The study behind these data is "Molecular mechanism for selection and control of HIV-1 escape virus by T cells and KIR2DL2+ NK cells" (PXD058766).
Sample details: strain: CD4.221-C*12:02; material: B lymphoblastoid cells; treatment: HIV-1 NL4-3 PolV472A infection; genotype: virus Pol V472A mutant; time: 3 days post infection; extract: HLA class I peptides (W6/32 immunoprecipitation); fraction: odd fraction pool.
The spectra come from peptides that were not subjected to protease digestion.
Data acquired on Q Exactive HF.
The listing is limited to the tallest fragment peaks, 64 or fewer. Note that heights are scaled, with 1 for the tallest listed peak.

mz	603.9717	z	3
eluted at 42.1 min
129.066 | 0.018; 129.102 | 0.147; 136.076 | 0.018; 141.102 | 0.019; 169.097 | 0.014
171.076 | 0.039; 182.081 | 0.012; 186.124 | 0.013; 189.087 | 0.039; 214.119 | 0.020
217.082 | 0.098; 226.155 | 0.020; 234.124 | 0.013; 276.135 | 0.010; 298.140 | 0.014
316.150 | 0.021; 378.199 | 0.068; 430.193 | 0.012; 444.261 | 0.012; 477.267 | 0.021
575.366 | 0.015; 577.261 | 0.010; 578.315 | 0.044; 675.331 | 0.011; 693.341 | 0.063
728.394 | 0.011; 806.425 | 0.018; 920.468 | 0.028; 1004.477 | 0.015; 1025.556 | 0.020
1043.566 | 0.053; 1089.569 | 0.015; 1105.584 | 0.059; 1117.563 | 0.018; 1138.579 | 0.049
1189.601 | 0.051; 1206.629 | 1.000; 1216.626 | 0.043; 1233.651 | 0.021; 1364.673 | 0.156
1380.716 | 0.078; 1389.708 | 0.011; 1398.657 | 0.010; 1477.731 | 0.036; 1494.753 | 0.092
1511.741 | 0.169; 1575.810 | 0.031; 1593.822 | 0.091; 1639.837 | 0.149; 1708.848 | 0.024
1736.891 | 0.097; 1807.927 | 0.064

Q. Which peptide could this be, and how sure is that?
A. TDVNFQGKNLDTVKGSS
Posterior probability: 99%

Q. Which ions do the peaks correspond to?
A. 189.09 is a2, 217.08 is b2, 298.14 is b3-H2O, 316.15 is b3, 378.20 is y4, 430.19 is b4, 477.27 is y5, 577.26 is b5, 578.32 is y6, 675.33 is y7-H2O, 693.34 is y7, 806.43 is y8, 920.47 is y9, 1004.48 is b9, 1089.57 is a10, 1105.58 is y11, 1117.56 is b10, 1216.63 is y12-NH3, 1233.65 is y12, 1380.72 is y13, 1477.73 is y14-NH3, 1494.75 is y14, 1575.81 is y15-H2O, 1593.82 is y15, 1708.85 is y16

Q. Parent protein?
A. Plexin-B2 (PLXNB2, O15031, Homo sapiens), residues 683 to 699.

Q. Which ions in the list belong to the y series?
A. y4, y5, y6, y7, y8, y9, y11, y12, y13, y14, y15 and y16.

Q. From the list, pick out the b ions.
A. b2, b3, b4, b5, b9 and b10.